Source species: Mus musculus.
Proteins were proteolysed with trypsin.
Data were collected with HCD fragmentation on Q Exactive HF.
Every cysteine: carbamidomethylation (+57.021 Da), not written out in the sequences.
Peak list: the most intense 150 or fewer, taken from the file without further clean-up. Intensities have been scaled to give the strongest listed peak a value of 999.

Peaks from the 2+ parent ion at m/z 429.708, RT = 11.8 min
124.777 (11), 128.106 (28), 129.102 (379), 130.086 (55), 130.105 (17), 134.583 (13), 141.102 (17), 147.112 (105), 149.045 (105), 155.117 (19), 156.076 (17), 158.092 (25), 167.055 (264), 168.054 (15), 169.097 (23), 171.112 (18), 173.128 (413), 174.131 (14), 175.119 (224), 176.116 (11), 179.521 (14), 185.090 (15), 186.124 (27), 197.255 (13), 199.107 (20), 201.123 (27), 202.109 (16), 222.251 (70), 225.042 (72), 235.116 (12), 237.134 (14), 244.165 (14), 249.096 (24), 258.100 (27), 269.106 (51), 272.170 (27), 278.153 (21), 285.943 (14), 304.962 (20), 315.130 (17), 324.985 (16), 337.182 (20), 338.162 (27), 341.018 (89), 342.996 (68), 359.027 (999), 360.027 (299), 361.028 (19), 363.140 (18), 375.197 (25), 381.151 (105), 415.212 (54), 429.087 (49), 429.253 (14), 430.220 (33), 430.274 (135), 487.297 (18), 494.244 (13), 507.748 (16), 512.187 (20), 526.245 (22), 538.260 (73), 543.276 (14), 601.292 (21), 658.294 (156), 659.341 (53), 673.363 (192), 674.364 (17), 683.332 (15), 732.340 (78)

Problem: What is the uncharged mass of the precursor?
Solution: That works out to 857.401 Da: (m/z − 1.00728) × 2.

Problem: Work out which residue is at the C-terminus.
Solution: K = lysine.

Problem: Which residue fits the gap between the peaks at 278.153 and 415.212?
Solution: Spacing 137.059 -> histidine (H), residue mass 137.059.

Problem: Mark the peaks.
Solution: 129.102 -> y1-H2O, 130.086 -> y1-NH3, 130.105 -> y1-H2O iso1, 147.112 -> y1, 173.128 -> a2, 174.131 -> a2 iso1, 201.123 -> b2, 278.153 -> y2, 415.212 -> y3, 526.245 -> y4-NH3, 543.276 -> y4, 658.294 -> y5

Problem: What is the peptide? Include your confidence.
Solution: TVDQHMK
Confidence: 98%

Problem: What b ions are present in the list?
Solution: b2.